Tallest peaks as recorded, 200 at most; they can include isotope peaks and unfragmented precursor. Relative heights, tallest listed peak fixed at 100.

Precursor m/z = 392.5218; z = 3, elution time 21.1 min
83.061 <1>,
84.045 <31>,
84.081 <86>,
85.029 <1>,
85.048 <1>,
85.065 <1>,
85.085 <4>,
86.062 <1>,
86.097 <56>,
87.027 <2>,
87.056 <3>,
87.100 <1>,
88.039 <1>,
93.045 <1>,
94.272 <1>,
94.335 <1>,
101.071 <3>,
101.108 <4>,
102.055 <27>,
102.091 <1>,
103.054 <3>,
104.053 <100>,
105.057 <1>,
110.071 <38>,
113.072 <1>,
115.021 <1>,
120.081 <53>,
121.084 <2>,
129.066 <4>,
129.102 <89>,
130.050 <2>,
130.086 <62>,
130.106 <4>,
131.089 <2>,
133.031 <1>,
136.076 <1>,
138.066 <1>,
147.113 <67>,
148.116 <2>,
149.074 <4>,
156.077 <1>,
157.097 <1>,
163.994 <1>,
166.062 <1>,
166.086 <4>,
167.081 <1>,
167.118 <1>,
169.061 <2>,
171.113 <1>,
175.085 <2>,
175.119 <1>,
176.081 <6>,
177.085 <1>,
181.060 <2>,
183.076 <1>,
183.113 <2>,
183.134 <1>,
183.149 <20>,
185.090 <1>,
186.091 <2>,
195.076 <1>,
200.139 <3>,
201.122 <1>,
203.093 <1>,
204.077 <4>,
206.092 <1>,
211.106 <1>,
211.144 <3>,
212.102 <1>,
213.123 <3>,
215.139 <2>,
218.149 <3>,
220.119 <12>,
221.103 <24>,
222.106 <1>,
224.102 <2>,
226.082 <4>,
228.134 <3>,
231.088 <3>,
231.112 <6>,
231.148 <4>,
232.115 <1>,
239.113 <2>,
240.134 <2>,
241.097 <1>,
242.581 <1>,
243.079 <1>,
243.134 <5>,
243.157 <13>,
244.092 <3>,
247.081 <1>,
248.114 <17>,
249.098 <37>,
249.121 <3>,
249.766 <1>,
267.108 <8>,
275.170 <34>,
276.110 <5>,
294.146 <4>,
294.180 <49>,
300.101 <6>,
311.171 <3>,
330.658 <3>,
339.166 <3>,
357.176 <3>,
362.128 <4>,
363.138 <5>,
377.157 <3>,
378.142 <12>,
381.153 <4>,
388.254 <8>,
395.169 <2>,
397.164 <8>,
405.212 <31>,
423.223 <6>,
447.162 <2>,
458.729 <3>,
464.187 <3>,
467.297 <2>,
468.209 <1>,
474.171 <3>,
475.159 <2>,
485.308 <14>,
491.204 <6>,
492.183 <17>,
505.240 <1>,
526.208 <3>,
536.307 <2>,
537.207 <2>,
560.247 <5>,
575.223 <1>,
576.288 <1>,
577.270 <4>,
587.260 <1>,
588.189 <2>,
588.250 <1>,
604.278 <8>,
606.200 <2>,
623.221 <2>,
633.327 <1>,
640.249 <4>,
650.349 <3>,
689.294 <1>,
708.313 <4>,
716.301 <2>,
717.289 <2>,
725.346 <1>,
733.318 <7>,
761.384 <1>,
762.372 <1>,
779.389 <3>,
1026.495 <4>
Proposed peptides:
- MQHENIEFK - 0.99
Modifications: none
Molecular formula: C51H78N14O16S
Calculated mass: 1174.5441 Da
Precursor mass error: -0.4 ppm
Matched intensity: 70%
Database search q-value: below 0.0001
Observed mass: 1174.544 Da
Annotation: 84.045 imm(E-18) | 84.081 imm(K-17) | 85.048 imm(E-18) M+1 | 86.097 imm(L/I) | 87.056 imm(N) | 87.100 imm(L/I) M+1 | 101.071 imm(Q) | 101.108 imm(K) | 102.055 imm(E) | 104.053 imm(M) | 105.057 imm(M) M+1 | 110.071 imm(H) | 120.081 imm(F) | 121.084 imm(F) M+1 | 129.102 y_1-18 | 130.086 y_1-17 | 130.106 y_1-18 M+1 | 131.089 y_1-17 M+1 | 147.113 y_1 | 148.116 y_1 M+1 | 200.139 internal-NI-28 | 215.139 internal-IE-28 | 226.082 internal-EN-18 | 228.134 internal-NI | 239.113 internal-HE-28 | 243.079 b_2-17 | 243.134 internal-IE | 244.092 internal-EN | 249.098 internal-HE-18 | 267.108 internal-HE | 294.180 y_2 | 339.166 internal-ENI-18 | 357.176 internal-ENI | 363.138 internal-HEN-18 | 377.157 internal-QHE-18 | 381.153 internal-HEN | 395.169 internal-QHE | 397.164 b_3 | 405.212 y_3-18 | 423.223 y_3 | 458.729 y_7^2 | 526.208 b_4 | 536.307 y_4 | 623.221 b_5-17 | 633.327 y_5-17 | 640.249 b_5 | 650.349 y_5 | 761.384 y_6-18 | 779.389 y_6 | 1026.495 y_8-18

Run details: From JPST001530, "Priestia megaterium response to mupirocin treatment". Origin (species): Priestia megaterium NBRC 15308 = ATCC 14581. Sample conditions: strain: NBRC 15308 (ATCC 14581). The sample was digested using trypsin. Instrument | Q Exactive.